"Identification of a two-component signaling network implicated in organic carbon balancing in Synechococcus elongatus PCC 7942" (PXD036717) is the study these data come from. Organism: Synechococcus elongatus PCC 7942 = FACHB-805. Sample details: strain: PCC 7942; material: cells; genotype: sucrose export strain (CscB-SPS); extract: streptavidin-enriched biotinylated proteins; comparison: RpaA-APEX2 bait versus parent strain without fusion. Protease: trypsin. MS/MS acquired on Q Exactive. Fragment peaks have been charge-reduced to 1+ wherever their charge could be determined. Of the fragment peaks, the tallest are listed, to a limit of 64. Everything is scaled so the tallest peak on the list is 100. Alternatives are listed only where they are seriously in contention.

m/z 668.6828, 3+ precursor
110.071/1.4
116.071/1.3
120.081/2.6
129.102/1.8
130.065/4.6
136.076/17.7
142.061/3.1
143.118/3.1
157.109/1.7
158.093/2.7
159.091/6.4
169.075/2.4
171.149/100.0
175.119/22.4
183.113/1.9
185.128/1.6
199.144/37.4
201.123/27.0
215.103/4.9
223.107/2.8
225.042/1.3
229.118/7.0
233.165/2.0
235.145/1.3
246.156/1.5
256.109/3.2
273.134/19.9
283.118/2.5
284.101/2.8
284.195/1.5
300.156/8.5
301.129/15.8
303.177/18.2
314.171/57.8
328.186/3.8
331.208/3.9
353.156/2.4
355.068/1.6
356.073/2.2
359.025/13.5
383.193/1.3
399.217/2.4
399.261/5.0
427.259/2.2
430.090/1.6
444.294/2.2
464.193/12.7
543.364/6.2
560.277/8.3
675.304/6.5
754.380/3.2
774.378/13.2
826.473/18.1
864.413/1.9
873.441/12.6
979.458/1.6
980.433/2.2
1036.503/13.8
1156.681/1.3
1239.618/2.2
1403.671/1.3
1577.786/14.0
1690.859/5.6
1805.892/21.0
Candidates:
1. VVDIASYNC(cam)RPGEVIGVR, high, 90%
Mods: carbamidomethylation on C9
Elemental formula: C86H142N26O27S
Calculated mass: 2003.0258 Da
Error: +0.4 ppm
Share of listed intensity explained: 65%
Bond coverage: 8 of 17
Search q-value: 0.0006
Protein's organism: Synechococcus elongatus
Neutral mass: 2003.027 Da
Stretches of unproven order: A5-R10, P11-E13, G16-V17
Marked peaks:
mz,ion
175.119,y1
331.208,y3
444.294,y4
543.364,y5
826.473,y8
1577.786,y14
1690.859,y15
1805.892,y16
199.144,b2
314.171,b3
427.259,b4
157.109,y1-H2O
158.093,y1-NH3
1239.618,y11-NH3
171.149,a2
399.261,a4
185.128,internal IA
201.123,internal DI-CO
215.103,internal VD
229.118,internal DI
300.156,internal DIA
328.186,internal VDI
383.193,internal PGEV
136.076,imm. Y